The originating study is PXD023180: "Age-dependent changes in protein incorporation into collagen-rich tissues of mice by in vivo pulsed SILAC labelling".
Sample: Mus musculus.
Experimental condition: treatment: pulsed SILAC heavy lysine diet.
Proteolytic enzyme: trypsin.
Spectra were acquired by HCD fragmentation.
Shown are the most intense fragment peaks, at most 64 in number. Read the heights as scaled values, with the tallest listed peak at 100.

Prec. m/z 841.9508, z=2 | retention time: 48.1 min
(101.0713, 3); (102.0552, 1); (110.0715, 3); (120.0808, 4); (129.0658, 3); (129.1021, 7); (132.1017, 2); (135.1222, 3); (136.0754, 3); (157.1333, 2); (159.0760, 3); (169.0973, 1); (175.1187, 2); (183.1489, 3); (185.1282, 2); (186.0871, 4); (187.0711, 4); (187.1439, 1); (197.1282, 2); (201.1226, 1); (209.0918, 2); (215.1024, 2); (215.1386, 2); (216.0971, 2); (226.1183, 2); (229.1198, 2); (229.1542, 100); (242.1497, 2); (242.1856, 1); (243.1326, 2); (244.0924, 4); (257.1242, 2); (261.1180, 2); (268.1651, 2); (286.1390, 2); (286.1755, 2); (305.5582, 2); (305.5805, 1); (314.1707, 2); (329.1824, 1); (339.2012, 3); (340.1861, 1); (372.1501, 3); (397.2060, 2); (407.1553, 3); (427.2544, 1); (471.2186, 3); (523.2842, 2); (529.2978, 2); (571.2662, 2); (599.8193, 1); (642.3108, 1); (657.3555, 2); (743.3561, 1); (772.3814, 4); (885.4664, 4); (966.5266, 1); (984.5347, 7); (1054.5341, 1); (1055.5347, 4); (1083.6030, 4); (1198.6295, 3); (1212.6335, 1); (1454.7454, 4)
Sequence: IKTADQDLVVDAGQPL, almost certain
Mods: none; Elemental formula: C73H123N19O26; Calculated mass: 1681.8887 Da; Matched intensity: 71%; Taxon: Mus musculus
Assignments:
229.15 y2
984.53 b9
244.09 DQ internal
1083.60 b10
885.47 b8
1454.75 b14
772.38 b7
187.07 AD internal
186.09 GQ internal
372.15 DAGQ internal
159.08 AD-CO internal
101.07 imm Q
339.20 y3-H2O
1198.63 b11
129.07 AG internal
257.12 AGQ internal
132.10 y1
215.10 VD internal
314.17 VVD internal
397.21 y4-NH3
216.10 DQ-CO internal
229.12 DL internal
529.30 b5
226.12 QP internal
286.14 VDA internal
657.36 b6
201.12 DL-CO internal
242.19 b2
966.53 b9-H2O
427.25 DLVV internal
599.82 b11²⁺
340.19 y3-NH3